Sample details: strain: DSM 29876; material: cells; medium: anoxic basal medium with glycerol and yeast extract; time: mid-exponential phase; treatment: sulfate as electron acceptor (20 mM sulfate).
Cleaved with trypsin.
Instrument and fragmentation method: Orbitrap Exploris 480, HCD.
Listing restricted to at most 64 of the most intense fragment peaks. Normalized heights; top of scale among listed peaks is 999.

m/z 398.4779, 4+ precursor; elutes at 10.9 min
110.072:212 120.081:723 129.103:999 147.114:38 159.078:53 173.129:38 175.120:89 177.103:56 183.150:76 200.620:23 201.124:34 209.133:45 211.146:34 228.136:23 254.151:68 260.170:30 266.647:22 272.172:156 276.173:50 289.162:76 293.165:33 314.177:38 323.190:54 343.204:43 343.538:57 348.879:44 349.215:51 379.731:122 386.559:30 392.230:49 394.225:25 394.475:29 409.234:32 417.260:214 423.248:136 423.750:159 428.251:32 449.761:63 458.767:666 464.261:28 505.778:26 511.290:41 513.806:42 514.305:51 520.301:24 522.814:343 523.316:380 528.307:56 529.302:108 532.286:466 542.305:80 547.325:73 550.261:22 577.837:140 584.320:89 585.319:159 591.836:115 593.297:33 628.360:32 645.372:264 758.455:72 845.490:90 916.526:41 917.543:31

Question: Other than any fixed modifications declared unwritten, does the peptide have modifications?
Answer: No.

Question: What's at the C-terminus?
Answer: Arginine, R.

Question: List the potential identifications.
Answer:
  ENRFKASLLDKNR | 0.99

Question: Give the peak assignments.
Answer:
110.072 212 ?
120.081 723 imm F
129.103 999 ?
147.114 38 ?
159.078 53 int(AS)
173.129 38 int(SL-CO)
175.120 89 y1
177.103 56 ?
183.150 76 ?
200.620 23 y3-NH3++
201.124 34 int(SL)
209.133 45 y3++
211.146 34 ?
228.136 23 ?
254.151 68 ?
260.170 30 ?
266.647 22 y4++
272.172 156 ?
276.173 50 int(FK)
289.162 76 y2
293.165 33 ?
314.177 38 ?
323.190 54 y5++
343.204 43 ?
343.538 57 ?
348.879 44 y9+++
349.215 51 y9+++ M+1
379.731 122 y6++
386.559 30 ?
392.230 49 ?
394.225 25 ?
394.475 29 ?
409.234 32 ?
417.260 214 y3
423.248 136 y7++
423.750 159 ?
428.251 32 ?
449.761 63 y8-H2O++
458.767 666 y8++
464.261 28 ?
505.778 26 ?
511.290 41 ?
513.806 42 y9-H2O++
514.305 51 y9-NH3++
520.301 24 ?
522.814 343 y9++
523.316 380 y9++ M+1
528.307 56 ?
529.302 108 ?
532.286 466 y4
542.305 80 ?
547.325 73 ?
550.261 22 ?
577.837 140 ?
584.320 89 ?
585.319 159 ?
591.836 115 ?
593.297 33 ?
628.360 32 ?
645.372 264 y5
758.455 72 y6
845.490 90 y7
916.526 41 y8
917.543 31 ?

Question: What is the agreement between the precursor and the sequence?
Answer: The deviation from the calculated m/z of 398.4732 is +11.7 ppm.

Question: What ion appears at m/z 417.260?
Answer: m/z 417.260, ion y3, the last 3 residues (KNR), charge 1+.

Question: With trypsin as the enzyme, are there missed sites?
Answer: 3 in total, after R3, K5 and K11.

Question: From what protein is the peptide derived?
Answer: Methylenetetrahydrofolate reductase (DEACI_0514, A0A8S0X389), residues 2 to 14.